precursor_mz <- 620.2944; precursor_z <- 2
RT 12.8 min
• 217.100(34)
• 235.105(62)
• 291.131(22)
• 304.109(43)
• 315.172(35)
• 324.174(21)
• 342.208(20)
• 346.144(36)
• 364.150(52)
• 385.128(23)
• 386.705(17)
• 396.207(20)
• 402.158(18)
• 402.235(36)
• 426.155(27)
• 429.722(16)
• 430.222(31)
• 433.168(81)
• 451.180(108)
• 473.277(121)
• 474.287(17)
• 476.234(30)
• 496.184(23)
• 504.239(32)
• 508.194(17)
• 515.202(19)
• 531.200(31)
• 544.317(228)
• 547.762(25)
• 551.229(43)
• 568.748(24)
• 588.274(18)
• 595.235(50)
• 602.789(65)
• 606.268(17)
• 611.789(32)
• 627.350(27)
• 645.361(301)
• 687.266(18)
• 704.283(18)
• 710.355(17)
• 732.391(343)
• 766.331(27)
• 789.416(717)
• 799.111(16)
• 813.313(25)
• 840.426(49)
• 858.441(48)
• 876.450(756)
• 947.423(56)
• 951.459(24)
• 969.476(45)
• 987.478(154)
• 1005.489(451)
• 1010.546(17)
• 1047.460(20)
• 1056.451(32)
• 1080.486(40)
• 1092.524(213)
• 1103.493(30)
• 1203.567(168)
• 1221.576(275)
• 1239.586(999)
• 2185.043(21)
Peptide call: FSESGSTAANLR
Probability: 99%
PTMs: none; Molecular formula: C51H82N16O20; Calculated monoisotopic mass: 1238.5891 Da; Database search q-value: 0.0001; Source protein: Protein YOP1 (PDIGIT_LOCUS6518, A0A9W4UFR1); Position in protein: 148-159; Taxon: Periconia digitata; Neutral mass: 1238.574 Da; Residues whose order the peaks leave open: A9-R12
Ion assignments:
  217.100 b2-H2O
  235.105 b2
  346.144 b3-H2O
  364.150 b3
  386.705 y8-NH3^2+
  429.722 y9-H2O^2+
  430.222 y9-NH3^2+
  433.168 b4-H2O
  451.180 b4
  473.277 y4
  508.194 b5
  544.317 y5
  595.235 b6
  611.789 prec-NH3^2+
  627.350 y6-H2O
  645.361 y6
  732.391 y7
  789.416 y8
  858.441 y9-H2O
  876.450 y9
  987.478 y10-H2O
  1005.489 y10
  1047.460 b11-H2O
  1092.524 y11
  1239.586 prec

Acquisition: Sample origin: Periconia digitata. The proteins were cleaved with trypsin. For these measurements the instrument was timsTOF Pro.